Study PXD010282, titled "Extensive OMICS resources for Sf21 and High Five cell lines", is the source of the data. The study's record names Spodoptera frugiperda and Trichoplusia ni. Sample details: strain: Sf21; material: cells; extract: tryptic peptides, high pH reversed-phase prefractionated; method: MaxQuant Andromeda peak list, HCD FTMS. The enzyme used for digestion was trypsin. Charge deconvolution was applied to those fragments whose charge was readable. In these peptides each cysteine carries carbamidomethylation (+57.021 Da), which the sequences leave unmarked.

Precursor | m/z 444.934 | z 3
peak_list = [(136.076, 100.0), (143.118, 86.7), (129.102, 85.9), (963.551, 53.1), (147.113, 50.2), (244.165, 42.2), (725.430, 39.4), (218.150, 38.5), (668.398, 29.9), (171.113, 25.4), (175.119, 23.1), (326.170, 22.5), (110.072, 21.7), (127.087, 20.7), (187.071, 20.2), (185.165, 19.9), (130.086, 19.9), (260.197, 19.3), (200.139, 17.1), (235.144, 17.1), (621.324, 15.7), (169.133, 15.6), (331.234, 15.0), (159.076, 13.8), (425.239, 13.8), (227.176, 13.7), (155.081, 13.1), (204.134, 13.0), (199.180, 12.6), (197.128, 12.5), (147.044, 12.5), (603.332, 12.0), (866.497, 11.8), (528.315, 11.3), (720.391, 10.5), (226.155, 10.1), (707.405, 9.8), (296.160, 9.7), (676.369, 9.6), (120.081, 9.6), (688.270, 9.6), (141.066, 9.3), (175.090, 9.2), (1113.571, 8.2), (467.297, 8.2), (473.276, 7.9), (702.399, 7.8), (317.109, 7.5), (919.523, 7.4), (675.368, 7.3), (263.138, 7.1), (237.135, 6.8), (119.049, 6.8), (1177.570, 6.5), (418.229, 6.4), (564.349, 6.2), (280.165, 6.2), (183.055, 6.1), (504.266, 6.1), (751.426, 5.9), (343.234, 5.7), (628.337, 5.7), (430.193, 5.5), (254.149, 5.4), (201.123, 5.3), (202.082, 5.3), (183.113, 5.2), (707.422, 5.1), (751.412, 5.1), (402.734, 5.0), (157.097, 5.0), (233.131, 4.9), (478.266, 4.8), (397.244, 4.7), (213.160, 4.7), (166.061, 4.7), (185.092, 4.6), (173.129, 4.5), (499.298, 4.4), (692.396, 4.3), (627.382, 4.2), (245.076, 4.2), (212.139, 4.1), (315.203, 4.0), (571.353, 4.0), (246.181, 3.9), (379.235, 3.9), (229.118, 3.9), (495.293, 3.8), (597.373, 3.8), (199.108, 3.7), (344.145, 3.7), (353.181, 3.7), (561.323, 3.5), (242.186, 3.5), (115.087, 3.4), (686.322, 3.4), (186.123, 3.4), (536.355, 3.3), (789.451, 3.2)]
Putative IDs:
* AVAKPPTPVEVPK [high, 99%]
Modified residues: none
Calculated monoisotopic mass: 1331.7813 Da
Cleavages seen: 8 of 12
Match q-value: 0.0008
Source protein: Ribosome-binding protein 1 isoform X1 (LOC118275350, A0A9R0DQW3)
Taxon: Spodoptera frugiperda
Measured neutral mass: 1331.780 Da
Order taken from the database: A1-V2, A3-K4, P8-E10
Assignments:
147.113 → y1
244.165 → y2
343.234 → y3
668.398 → y6
866.497 → y8
963.551 → y9
171.113 → b2
467.297 → b5
564.349 → b6
129.102 → y1-H2O
130.086 → y1-NH3
226.155 → y2-H2O
425.239 → y8-NH3²⁺
473.276 → y9-H2O²⁺
143.118 → a2
536.355 → a6
296.160 → internal PPT
326.170 → internal PVE
621.324 → internal PPTPVE